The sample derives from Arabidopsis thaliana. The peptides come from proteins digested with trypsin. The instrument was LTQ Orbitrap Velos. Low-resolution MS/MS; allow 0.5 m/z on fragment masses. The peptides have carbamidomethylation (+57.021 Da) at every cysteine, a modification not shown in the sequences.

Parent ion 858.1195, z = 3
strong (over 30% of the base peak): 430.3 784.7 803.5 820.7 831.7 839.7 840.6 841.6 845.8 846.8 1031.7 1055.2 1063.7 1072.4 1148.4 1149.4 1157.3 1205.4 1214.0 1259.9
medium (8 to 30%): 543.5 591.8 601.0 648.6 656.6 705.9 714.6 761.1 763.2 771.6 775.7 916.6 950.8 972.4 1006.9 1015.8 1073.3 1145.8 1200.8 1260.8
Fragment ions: {"y3": 430.3, "y4": 543.5, "y5": 656.6, "y6": 803.5, "y7": 916.6, "y8": 1031.7, "y9": 1145.8, "y10": 1259.9, "b7": 784.7, "b11": 1200.8, "b11^2+": 601.0, "b13^2+": 714.6, "b14^2+": 771.6, "b18^2+": 1015.8, "b19^2+": 1072.4, "b20^2+": 1157.3, "b21^2+": 1214.0, "b12-18^2+": 648.6, "b18-18^2+ or b18-17^2+": 1006.9, "y10 13C": 1260.8}
First choice: SIVHPSYNSNTLNNDIM(+15.99)LIK(+42.01)LK, probability 90%
PTMs: oxidation on M17 and acetylation on K20; Theoretical neutral mass: 2571.3367 Da; Matched intensity: 44%; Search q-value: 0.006; Protein: Serine protease 1 (PRSS1, P00760); Observed mass: 2571.337 Da; Residues whose order the peaks leave open: S1-Y7, N8-T11